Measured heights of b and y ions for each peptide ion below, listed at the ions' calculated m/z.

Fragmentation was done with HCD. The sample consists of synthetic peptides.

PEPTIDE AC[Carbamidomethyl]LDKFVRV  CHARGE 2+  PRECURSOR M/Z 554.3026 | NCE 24
  ion 232.075: 68 (b2)
  ion 438.769: 58 (y7++)
  ion 495.763: 36 (b8++)
  ion 518.784: 82 (y8++)
  ion 520.324: 43 (y4)
  ion 648.419: 48 (y5)
  ion 763.446: 63 (y6)
  ion 876.530: 100 (y7)

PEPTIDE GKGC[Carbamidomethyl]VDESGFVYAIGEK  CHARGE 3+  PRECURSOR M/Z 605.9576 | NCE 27
  ion 147.113: 4 (y1)
  ion 186.124: 4 (b2)
  ion 243.145: 1 (b3)
  ion 276.155: 2 (y2)
  ion 309.139: 1 (b6++)
  ion 333.177: 18 (y3)
  ion 340.684: 9 (y6++)
  ion 373.661: 1 (b7++)
  ion 390.219: 7 (y7++)
  ion 403.176: 2 (b4)
  ion 417.177: 2 (b8++)
  ion 445.687: 2 (b9++)
  ion 446.261: 18 (y4)
  ion 463.753: 3 (y8++)
  ion 502.244: 5 (b5)
  ion 517.298: 34 (y5)
  ion 519.221: 5 (b10++)
  ion 535.779: 1 (y10++)
  ion 568.756: 2 (b11++)
  ion 617.271: 7 (b6)
  ion 650.287: 1 (b12++)
  ion 680.361: 100 (y6)
  ion 685.806: 1 (b13++)
  ion 746.314: 7 (b7)
  ion 779.430: 44 (y7)
  ion 833.346: 5 (b8)
  ion 890.367: 21 (b9)
  ion 926.498: 8 (y8)
  ion 983.520: 8 (y9)
  ion 1037.436: 27 (b10)
  ion 1070.552: 4 (y10)
  ion 1136.504: 7 (b11)
  ion 1370.604: 1 (b13)

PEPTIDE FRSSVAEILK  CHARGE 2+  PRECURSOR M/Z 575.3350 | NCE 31
  ion 147.113: 38 (y1)
  ion 260.197: 34 (y2)
  ion 304.177: 3 (b2)
  ion 324.677: 1 (b6++)
  ion 373.281: 10 (y3)
  ion 389.198: 9 (b7++)
  ion 391.209: 1 (b3)
  ion 445.740: 3 (b8++)
  ion 478.241: 1 (b4)
  ion 501.801: 1 (y9++)
  ion 502.324: 2 (y4)
  ion 573.361: 2 (y5)
  ion 577.309: 5 (b5)
  ion 648.346: 10 (b6)
  ion 672.429: 1 (y6)
  ion 759.461: 1 (y7)
  ion 777.389: 100 (b7)
  ion 846.493: 6 (y8)
  ion 890.473: 66 (b8)
  ion 1003.557: 33 (b9)

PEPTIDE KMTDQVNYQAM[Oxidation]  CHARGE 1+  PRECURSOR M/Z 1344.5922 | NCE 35
  ion 166.053: 17 (y1)
  ion 237.090: 28 (y2)
  ion 260.143: 11 (b2)
  ion 361.190: 23 (b3)
  ion 365.149: 33 (y3)
  ion 476.217: 58 (b4)
  ion 528.212: 18 (y4)
  ion 604.276: 41 (b5)
  ion 703.344: 100 (b6)
  ion 817.387: 48 (b7)
  ion 980.451: 27 (b8)
  ion 1108.509: 15 (b9)
  ion 1179.546: 8 (b10)

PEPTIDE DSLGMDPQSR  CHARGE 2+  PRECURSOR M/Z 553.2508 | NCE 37
  ion 175.119: 6 (y1)
  ion 203.066: 9 (b2)
  ion 262.151: 2 (y2)
  ion 316.150: 1 (b3)
  ion 373.172: 4 (b4)
  ion 390.210: 1 (y3)
  ion 452.221: 1 (y8++)
  ion 487.262: 100 (y4)
  ion 602.289: 11 (y5)
  ion 733.330: 6 (y6)
  ion 790.351: 39 (y7)
  ion 903.435: 4 (y8)

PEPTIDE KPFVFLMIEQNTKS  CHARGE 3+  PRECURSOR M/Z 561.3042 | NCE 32
  ion 106.050: 19 (y1)
  ion 234.145: 15 (y2)
  ion 373.223: 8 (b3)
  ion 449.235: 19 (y4)
  ion 472.292: 19 (b4)
  ion 577.294: 23 (y5)
  ion 619.360: 53 (b5)
  ion 706.337: 70 (y6)
  ion 732.444: 100 (b6)
  ion 819.421: 50 (y7)
  ion 863.485: 90 (b7)
  ion 950.461: 14 (y8)
  ion 976.569: 10 (b8)

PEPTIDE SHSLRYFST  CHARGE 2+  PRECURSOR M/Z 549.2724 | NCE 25
  ion 120.066: 6 (y1)
  ion 207.098: 7 (y2)
  ion 225.098: 69 (b2)
  ion 312.130: 8 (b3)
  ion 372.693: 3 (b6++)
  ion 425.214: 1 (b4)
  ion 446.227: 19 (b7++)
  ion 489.743: 39 (b8++)
  ion 505.756: 22 (y8++)
  ion 517.229: 1 (y4)
  ion 581.315: 4 (b5)
  ion 673.330: 4 (y5)
  ion 744.379: 4 (b6)
  ion 786.414: 16 (y6)
  ion 873.446: 100 (y7)
  ion 891.447: 12 (b7)
  ion 978.479: 6 (b8)

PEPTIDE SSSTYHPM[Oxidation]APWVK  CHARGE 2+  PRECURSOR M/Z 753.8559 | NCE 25
  ion 147.113: 38 (y1)
  ion 246.181: 16 (y2)
  ion 491.252: 20 (y8++)
  ion 529.313: 21 (y4)
  ion 538.229: 7 (b10++)
  ion 572.784: 9 (y9++)
  ion 623.308: 12 (y10++)
  ion 631.269: 11 (b11++)
  ion 663.273: 59 (b6)
  ion 666.824: 29 (y11++)
  ion 680.803: 9 (b12++)
  ion 710.340: 11 (y12++)
  ion 747.386: 8 (y6)
  ion 844.439: 100 (y7)
  ion 978.399: 18 (b9)
  ion 981.497: 28 (y8)
  ion 1144.561: 8 (y9)
  ion 1261.531: 23 (b11)
  ion 1360.599: 29 (b12)

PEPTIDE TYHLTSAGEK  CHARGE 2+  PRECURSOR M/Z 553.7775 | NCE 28
  ion 147.113: 41 (y1)
  ion 276.155: 29 (y2)
  ion 333.177: 8 (y3)
  ion 402.177: 22 (b3)
  ion 421.722: 100 (y8++)
  ion 503.254: 24 (y9++)
  ion 592.294: 16 (y6)
  ion 705.378: 35 (y7)
  ion 842.437: 31 (y8)